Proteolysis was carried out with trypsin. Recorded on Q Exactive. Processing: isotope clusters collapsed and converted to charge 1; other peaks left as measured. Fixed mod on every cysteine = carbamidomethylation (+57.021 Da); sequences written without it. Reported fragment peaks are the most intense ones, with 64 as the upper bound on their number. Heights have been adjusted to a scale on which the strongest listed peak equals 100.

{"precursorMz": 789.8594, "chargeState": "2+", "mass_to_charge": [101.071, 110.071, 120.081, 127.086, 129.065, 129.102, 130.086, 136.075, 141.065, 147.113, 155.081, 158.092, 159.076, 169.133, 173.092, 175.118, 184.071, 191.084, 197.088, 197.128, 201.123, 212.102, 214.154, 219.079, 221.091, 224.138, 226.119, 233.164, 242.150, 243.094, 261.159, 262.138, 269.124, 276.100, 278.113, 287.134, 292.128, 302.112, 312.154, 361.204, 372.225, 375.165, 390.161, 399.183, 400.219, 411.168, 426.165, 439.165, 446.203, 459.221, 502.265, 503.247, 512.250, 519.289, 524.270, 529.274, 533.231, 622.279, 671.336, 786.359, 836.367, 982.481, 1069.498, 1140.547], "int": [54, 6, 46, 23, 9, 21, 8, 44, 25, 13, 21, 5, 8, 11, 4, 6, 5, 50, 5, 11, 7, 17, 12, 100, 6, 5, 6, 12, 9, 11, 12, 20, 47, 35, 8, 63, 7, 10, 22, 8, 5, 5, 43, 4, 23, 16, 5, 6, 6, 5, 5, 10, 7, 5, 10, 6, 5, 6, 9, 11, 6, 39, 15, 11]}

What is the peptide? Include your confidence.
1. M(+15.99)AGYASPVDFYVDK (99%)

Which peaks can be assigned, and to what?
- 120.081: imm F
- 129.102: y1-H2O
- 130.086: y1-NH3
- 136.075: imm Y
- 147.113: y1
- 155.081: b2-CH4SO
- 191.084: a2
- 212.102: b3-CH4SO
- 219.079: b2
- 262.138: y2
- 276.100: b3
- 292.128: internal-AGY
- 312.154: internal-PVD
- 361.204: y3
- 375.165: b4-CH4SO
- 399.183: internal-SPVD
- 411.168: a4
- 426.165: internal-DFY
- 439.165: b4
- 446.203: b5-CH4SO
- 459.221: internal-PVDF
- 524.270: y4
- 533.231: b6-CH4SO
- 671.336: y5
- 786.359: y6
- 982.481: y8
- 1140.547: y10